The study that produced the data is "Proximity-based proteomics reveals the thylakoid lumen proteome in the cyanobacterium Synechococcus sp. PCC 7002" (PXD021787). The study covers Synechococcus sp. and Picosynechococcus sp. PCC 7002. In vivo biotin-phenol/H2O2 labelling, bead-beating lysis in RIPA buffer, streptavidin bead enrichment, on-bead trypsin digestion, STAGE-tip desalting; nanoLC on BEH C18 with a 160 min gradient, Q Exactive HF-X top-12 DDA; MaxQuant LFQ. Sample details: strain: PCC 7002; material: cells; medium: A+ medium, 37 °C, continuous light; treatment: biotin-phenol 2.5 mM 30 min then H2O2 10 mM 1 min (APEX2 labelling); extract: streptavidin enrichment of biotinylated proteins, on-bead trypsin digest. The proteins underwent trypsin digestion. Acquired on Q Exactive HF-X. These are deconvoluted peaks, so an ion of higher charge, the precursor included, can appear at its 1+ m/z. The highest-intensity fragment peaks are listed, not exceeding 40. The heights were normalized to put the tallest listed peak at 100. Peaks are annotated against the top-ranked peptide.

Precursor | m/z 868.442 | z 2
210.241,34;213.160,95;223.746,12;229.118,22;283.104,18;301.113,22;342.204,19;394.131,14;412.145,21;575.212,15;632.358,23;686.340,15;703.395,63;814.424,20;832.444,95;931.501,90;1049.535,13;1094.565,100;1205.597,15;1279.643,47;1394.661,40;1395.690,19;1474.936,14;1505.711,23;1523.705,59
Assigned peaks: 632.358 y6 | 703.395 y7 | 832.444 y8 | 931.501 y9 | 1094.565 y10 | 1279.643 y12 | 1394.661 y13 | 1523.705 y14 | 213.160 b2 | 342.204 b3 | 814.424 y8-18 | 1205.597 y11-17 | 1505.711 y14-18 | 229.118 internal VE | 301.113 internal DGQ
Sequences that fit:
1. IVEDGQYVEAGTEVVK	fair
2. LVEDGQYVEAGTEVVK	speculative
Leucine and isoleucine cannot be told apart here.
Measured neutral mass: 1734.869 Da